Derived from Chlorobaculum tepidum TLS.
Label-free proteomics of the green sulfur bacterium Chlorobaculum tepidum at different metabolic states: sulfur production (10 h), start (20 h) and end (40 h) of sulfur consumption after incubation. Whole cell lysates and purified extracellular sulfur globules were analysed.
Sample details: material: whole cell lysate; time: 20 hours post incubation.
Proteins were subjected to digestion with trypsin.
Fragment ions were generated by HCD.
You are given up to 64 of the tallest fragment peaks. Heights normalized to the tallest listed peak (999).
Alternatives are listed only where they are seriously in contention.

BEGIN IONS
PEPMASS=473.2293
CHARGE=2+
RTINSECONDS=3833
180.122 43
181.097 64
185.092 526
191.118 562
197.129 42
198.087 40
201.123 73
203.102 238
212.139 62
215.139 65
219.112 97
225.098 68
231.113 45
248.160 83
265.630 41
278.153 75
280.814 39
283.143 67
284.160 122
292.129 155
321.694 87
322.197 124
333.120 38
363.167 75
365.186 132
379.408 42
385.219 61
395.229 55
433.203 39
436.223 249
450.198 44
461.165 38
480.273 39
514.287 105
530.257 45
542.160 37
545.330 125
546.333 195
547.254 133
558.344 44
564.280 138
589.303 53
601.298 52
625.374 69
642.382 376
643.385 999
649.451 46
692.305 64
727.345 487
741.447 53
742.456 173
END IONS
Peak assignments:
  191.118 a2
  727.345 y6
  436.223 y4
  564.280 y5
  547.254 y5-NH3
  365.186 y3
  219.112 b2
  363.167 int. YQA
  278.153 y2
  450.198 int. YQAS
Proposed sequence: AFYQASMK, 99%
Modifications: none; Molecular formula: C43H64N10O12S; Mass error: +1.5 ppm; Backbone bonds with an ion: 5 of 7; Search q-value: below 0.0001; Precursor neutral mass: 944.444 Da; Stretches of unproven order: A1-F2, M7-K8